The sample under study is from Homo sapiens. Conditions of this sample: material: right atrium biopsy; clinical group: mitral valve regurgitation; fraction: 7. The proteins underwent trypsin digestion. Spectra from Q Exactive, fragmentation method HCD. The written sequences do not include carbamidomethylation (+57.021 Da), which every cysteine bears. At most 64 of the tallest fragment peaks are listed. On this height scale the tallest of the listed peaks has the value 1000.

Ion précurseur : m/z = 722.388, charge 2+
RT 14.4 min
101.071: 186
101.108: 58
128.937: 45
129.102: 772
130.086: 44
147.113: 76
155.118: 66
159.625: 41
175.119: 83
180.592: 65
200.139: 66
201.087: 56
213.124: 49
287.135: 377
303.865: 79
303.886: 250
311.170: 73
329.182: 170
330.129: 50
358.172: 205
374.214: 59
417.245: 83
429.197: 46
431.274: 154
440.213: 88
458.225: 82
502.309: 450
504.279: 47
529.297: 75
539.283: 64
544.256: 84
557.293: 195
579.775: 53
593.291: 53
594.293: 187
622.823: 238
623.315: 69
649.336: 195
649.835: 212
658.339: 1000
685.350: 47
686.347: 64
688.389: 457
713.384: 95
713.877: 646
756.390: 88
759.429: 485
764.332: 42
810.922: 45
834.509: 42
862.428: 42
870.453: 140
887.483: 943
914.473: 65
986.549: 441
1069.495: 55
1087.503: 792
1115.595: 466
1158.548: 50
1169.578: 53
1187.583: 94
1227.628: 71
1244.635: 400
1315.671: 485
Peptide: KAEEVQAWAQRK (high)
Modified residues: none; Formula: C63H102N20O19; Theoretical neutral mass: 1442.7630 Da; Bonds covered: 10 of 11; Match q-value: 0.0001; Protein match: Small ribosomal subunit protein mS26 (MRPS26, Q9BYN8); Protein positions: 142-153; Species: Homo sapiens; Measured neutral mass: 1442.761 Da; Stretches of unproven order: Q10-R11
Annotated peaks: {"658.339": "y11++", "887.483": "y7", "129.102": "y1-H2O", "713.877": "parent-NH3++", "1315.671": "y11", "759.429": "y6", "1115.595": "y9", "688.389": "y5", "502.309": "y4", "986.549": "y8", "1244.635": "y10", "622.823": "y10++", "649.835": "b11++ iso1", "649.336": "b11++", "557.293": "b5", "101.071": "imm. Q", "329.182": "b3", "431.274": "y3", "870.453": "y7-NH3", "713.384": "parent-H2O++", "440.213": "b4-H2O", "756.390": "b7", "458.225": "b4", "147.113": "y1", "529.297": "a5", "311.170": "b3-H2O", "200.139": "b2", "539.283": "b5-H2O", "101.108": "a1", "201.087": "internal AE", "330.129": "internal AEE", "685.350": "b6", "429.197": "internal AEEV", "130.086": "y1-NH3"}